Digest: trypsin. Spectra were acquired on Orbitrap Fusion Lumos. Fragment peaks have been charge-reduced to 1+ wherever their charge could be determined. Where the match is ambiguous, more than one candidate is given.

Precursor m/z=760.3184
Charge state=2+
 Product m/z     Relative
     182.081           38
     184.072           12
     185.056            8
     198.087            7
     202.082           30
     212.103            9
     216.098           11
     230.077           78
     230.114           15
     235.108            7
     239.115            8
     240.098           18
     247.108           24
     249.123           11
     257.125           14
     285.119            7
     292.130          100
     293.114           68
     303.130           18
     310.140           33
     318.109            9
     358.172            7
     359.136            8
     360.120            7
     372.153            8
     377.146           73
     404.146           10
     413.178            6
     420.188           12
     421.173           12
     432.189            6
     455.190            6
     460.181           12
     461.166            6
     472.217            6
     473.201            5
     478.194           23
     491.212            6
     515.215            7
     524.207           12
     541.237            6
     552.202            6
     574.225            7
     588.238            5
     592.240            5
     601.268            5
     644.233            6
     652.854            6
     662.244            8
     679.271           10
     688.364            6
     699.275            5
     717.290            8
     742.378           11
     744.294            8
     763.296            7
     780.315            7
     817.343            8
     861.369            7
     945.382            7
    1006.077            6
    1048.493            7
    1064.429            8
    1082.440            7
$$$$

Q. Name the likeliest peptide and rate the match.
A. {"NDFTNSTSNTQQY": 0.99}

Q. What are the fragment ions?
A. 182.08 = y1, 198.09 = internal-TN-H2O, 202.08 = a2, 212.10 = internal-TQ-H2O, 216.10 = internal-TN, 230.08 = b2, 230.11 = internal-TQ, 249.12 = internal-FT, 257.13 = internal-QQ, 285.12 = internal-TNS-H2O, 292.13 = y2-H2O, 293.11 = y2-NH3, 303.13 = internal-TNS, 310.14 = y2, 358.17 = internal-TQQ, 359.14 = b3-H2O, 360.12 = b3-NH3, 377.15 = b3, 420.19 = y3-H2O, 421.17 = y3-NH3, 460.18 = b4-H2O, 461.17 = b4-NH3, 472.22 = internal-NTQQ, 478.19 = b4, 574.23 = b5-H2O, 592.24 = b5, 662.24 = b6-NH3, 679.27 = b6, 763.30 = b7-NH3, 780.32 = b7, 1064.43 = b10-H2O, 1082.44 = b10

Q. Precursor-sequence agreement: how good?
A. Theoretical m/z = 760.3184, thus error = 0.0 ppm.

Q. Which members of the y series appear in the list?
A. y1 and y2.

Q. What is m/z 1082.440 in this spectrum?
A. Ion: b10. m/z: 1082.440. Corresponds to the first 10 residues (NDFTNSTSNT), charge 1+.

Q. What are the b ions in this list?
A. b2, b3, b4, b5, b6, b7 and b10.